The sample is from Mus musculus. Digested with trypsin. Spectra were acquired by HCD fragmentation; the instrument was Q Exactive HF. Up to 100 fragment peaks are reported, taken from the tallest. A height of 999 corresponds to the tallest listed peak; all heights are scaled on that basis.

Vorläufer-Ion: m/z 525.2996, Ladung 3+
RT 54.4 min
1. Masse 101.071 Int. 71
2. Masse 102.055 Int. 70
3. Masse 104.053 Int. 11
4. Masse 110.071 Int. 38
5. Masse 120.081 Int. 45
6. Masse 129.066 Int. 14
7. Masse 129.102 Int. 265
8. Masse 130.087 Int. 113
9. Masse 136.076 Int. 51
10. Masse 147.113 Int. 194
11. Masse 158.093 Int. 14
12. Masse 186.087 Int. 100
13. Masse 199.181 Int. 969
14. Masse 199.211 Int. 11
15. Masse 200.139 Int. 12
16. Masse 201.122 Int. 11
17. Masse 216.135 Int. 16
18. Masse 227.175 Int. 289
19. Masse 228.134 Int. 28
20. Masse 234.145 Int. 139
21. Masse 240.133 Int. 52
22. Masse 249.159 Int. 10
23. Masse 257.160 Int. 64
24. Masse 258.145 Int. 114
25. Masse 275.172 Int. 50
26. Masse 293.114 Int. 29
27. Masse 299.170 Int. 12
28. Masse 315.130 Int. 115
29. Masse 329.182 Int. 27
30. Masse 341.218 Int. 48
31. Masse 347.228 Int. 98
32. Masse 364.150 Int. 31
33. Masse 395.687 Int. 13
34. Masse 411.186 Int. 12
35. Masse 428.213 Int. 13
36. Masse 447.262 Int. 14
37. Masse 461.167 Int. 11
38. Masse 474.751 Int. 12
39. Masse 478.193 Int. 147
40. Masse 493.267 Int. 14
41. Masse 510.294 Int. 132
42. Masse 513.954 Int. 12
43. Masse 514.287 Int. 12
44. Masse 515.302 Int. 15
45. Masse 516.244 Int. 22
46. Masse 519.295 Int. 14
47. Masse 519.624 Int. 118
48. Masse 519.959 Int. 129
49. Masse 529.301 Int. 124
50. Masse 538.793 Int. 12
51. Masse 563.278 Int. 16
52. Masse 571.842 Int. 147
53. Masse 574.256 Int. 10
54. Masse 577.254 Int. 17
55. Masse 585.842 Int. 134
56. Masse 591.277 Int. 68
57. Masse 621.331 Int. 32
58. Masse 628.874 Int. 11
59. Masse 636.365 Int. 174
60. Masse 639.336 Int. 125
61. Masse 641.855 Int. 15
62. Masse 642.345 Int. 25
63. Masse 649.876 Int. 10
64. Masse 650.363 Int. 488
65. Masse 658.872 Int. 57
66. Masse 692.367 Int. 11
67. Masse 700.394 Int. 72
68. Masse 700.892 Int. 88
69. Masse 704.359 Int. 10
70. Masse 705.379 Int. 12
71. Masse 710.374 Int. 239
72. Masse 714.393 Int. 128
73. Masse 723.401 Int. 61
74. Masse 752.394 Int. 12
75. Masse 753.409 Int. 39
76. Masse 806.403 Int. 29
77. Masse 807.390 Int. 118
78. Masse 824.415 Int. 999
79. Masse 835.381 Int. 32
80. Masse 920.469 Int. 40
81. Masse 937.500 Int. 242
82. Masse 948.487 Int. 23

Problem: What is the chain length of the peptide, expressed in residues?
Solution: It has 13 residues.

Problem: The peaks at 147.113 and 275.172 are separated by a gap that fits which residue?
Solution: The distance between the peaks is 128.059, which fits the residue mass of glutamine (Q), 128.059.

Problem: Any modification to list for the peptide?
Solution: No, nothing to report.

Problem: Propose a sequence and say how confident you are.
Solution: RASWRIISSIEQK
Conf.: 99%

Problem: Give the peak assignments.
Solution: 147.113 [y1]; 275.172 [y2]; 158.093 [b3++]; 329.182 [b5++]; 529.301 [b9++]; 585.842 [b10++]; 650.363 [b11++]; 714.393 [b12++]; 129.102 [y1-H2O]; 130.087 [y1-NH3]; 257.160 [y2-H2O]; 258.145 [y2-NH3]; 700.394 [y12-H2O++]; 641.855 [b11-NH3++]; 519.295 [precursor-H2O+++]; 519.624 [precursor-NH3+++]; 101.071 [immonium Q]; 102.055 [immonium E]; 519.959 [precursor-NH3+++ iso1]; 700.892 [y12-H2O++ iso1]

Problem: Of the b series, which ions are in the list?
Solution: b3, b5, b9, b10, b11 and b12.

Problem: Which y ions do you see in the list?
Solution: y1 and y2.